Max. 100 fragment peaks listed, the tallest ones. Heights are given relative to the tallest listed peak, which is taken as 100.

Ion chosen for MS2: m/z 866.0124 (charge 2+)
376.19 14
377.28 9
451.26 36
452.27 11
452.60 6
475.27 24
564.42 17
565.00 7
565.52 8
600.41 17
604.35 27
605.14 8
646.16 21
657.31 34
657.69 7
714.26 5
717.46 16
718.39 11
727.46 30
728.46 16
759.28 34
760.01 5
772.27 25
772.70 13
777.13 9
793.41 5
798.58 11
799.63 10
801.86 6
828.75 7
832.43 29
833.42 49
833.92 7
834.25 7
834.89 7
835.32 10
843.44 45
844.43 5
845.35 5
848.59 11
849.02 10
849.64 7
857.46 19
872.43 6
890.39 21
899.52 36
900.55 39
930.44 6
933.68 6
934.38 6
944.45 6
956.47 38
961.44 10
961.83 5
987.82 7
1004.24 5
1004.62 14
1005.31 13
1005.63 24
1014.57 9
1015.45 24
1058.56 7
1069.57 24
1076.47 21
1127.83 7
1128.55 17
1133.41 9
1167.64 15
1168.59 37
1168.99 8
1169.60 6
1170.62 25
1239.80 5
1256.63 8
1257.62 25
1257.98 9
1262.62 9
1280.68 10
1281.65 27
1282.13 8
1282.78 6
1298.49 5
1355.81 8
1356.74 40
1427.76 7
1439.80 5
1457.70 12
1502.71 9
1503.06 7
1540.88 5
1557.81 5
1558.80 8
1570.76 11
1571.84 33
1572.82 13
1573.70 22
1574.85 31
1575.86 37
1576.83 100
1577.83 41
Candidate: [TMTpro]-AVEIDTAYLK[TMTpro]
Match confidence: 99%
Close rivals: none
Theoretical neutral mass: 1730.0111 Da | Precursor mass error: -0.5 ppm | Explained intensity: 21% | Backbone bonds with an ion: 9 of 9 | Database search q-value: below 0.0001 | Source protein: Probable allantoicase (alc, A0A291QJ86) | Species: Streptomyces formicae | Residues the ladder does not order: none
Fragment annotation: y1+ +K[TMTpro] at 451.26, y2+ +L at 564.42, y3+ +Y at 727.46, y4+ +A at 798.58, y5+ +T at 899.52, y6+ +D at 1014.57, y8+ +EI at 1256.63, y9+ +V at 1355.81, b1+ +[TMTpro]-A at 376.19, b2+ +V at 475.27, b3+ +E at 604.35, b4+ +I at 717.46, b5+ +D at 832.43, b7+ +TA at 1004.62, b8+ +Y at 1167.64, b9+ +L at 1280.68, b9-H2O+ at 1262.62, y1+ isotope at 452.27, y3+ isotope at 728.46

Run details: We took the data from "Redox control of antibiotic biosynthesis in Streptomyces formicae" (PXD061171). Sample source (organism): Streptomyces formicae. Sample conditions: material: whole-cell biomass; medium: SFM agar; time: 5 days growth. The proteins were cleaved with trypsin. The instrument in this experiment was Orbitrap Eclipse; ions were fragmented by CID. The fragment scans are low resolution (about ±0.5 m/z).